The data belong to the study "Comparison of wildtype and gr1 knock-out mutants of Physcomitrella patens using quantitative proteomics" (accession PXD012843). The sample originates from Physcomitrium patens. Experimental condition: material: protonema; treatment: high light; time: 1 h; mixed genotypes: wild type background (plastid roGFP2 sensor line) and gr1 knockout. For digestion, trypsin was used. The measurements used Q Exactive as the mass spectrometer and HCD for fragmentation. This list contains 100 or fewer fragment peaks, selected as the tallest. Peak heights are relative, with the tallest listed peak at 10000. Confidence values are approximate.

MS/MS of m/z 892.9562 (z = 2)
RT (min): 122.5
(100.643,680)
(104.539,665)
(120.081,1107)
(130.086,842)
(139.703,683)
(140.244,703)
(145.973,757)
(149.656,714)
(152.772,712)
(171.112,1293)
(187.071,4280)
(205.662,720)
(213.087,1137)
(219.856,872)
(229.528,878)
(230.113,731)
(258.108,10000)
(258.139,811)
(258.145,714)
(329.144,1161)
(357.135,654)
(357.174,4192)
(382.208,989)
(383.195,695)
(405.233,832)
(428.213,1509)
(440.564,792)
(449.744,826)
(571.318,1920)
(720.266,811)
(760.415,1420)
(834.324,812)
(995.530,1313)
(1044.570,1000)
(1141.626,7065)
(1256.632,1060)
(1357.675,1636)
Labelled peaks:
- y1-NH3, 130.086
- int. AV, 171.112
- b2, 187.071
- int. DP, 213.087
- a3, 230.113
- b3, 258.108
- y2-NH3, 258.145
- b4, 357.174
- int. PGQV, 382.208
- b5, 428.213
- y11++, 571.318
- y7, 760.415
- y10, 1044.570
- y11, 1141.626
- y12, 1256.632
- y13, 1357.675
Sequence: DAAVATDPGQVTDAVVQK, 90%
Calculated mass: 1783.8952 Da
Error: +1.5 ppm
Explained intensity: 70%
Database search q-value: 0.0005
Peptide ends: one end was not made by the enzyme
Residues the ladder does not order: D1-A2, G9-V11, T12-K18